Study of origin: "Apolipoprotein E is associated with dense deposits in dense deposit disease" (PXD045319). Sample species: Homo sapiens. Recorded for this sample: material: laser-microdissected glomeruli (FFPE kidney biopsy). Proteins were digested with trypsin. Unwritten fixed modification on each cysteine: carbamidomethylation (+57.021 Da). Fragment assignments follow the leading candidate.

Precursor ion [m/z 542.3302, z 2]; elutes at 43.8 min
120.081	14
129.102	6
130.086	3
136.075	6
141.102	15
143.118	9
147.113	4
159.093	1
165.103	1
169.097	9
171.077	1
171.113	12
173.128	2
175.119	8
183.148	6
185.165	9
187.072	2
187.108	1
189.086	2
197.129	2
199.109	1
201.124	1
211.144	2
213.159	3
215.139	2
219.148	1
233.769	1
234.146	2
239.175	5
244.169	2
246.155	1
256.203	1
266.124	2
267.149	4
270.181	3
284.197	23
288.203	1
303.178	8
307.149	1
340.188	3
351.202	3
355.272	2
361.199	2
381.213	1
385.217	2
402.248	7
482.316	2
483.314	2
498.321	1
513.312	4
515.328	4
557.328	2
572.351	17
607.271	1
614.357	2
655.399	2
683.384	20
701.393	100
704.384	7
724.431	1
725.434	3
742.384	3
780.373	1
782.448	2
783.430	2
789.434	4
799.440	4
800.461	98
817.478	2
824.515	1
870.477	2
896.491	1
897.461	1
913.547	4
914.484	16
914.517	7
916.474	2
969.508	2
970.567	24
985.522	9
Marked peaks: 701.393: y7 | 800.461: y8 | 970.567: y10 | 284.197: b3 | 572.351: y6 | 171.113: b2 | 143.118: a2 | 185.165: internal-IV-CO | 175.119: y1 | 303.178: y3 | 402.248: y4 | 515.328: y5 | 913.547: y9 | 270.181: internal-GIV | 213.159: internal-IV | 351.202: y7++ | 783.430: y8-NH3 | 385.217: y4-NH3 | 187.072: internal-Q(+0.98)G | 256.203: a3 | 246.155: y2
Ranked matches:
1) LGIVQ(+0.98)GIVGAR (confidence 99%)
Mods: deamidation on Q5 | Molecular formula: C48H86N14O14 | Precursor mass error: +1.0 ppm | Matched intensity: 62% | Backbone bonds with an ion: 10 of 10 | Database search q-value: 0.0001 | Protein: Laminin subunit beta-2 (LAMB2, P55268) | Species: Homo sapiens | Observed mass: 1082.646 Da